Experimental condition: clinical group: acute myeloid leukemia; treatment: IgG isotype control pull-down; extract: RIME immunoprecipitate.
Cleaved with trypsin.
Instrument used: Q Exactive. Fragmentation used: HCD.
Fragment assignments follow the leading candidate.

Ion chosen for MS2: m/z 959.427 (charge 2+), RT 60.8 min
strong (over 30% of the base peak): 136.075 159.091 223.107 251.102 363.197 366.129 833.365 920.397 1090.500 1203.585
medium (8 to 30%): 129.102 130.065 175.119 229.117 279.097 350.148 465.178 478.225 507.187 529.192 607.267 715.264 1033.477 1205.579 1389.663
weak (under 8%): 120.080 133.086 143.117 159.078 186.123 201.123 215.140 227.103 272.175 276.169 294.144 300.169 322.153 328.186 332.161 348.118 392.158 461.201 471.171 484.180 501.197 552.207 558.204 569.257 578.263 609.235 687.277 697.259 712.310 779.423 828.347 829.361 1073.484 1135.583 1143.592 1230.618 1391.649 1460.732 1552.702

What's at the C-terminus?
Arginine (R).

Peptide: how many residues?
The peptide has 16 residues.

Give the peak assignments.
[(175.119, "y1 +R"), (276.169, "y2 +T"), (363.197, "y3 +S"), (478.225, "y4 +D"), (607.267, "y5 +E"), (833.365, "y7 +PE"), (920.397, "y8 +S"), (1033.477, "y9 +L"), (1090.500, "y10 +G"), (1203.585, "y11 +L"), (1389.663, "y12 +W"), (251.102, "b2 +SY"), (366.129, "b3 +D"), (529.192, "b4 +Y"), (715.264, "b5 +W"), (828.347, "b6 +L"), (461.201, "y4-17"), (348.118, "b3-18"), (697.259, "b5-18"), (223.107, "a2"), (501.197, "a4"), (687.277, "a5"), (201.123, "int(LS)"), (227.103, "int(PE)"), (272.175, "int(WL-28)"), (279.097, "int(YD)"), (300.169, "int(WL)"), (322.153, "int(YW-28)"), (350.148, "int(YW)"), (465.178, "int(DYW)"), (471.171, "int(PEED)"), (558.204, "int(PEEDS)"), (578.263, "int(DYWL)"), (136.075, "Y immonium"), (159.091, "W immonium")]

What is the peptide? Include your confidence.
SYDYWLGLSPEEDSTR
Match probability: 0.99

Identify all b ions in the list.
b2, b3, b4, b5 and b6.